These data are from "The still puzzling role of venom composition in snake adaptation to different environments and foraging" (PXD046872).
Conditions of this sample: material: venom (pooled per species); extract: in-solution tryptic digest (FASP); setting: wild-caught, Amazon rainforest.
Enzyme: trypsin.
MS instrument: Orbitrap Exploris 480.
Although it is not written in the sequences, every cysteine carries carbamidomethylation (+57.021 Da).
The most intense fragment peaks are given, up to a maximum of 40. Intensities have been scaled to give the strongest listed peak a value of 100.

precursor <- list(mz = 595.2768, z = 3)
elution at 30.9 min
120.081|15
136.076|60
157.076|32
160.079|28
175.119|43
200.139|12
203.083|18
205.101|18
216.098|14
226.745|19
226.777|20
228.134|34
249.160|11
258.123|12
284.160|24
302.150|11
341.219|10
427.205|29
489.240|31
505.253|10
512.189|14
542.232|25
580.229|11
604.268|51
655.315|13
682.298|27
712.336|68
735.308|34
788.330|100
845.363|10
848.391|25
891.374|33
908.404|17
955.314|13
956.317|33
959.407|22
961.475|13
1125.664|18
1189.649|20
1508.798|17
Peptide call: (carb)-MAHELGYNLGIDHDR
Confidence in the match: toss-up, 60%
Neutral mass: 1782.809 Da
Explained peaks: 712.336 = y6; 136.076 = Imm-Y; 175.119 = y1; 427.205 = y3; 682.298 = b6; 542.232 = y4; 959.407 = b8; 205.101 = y3-H2O²⁺; 512.189 = b4; 655.315 = y5; 845.363 = b7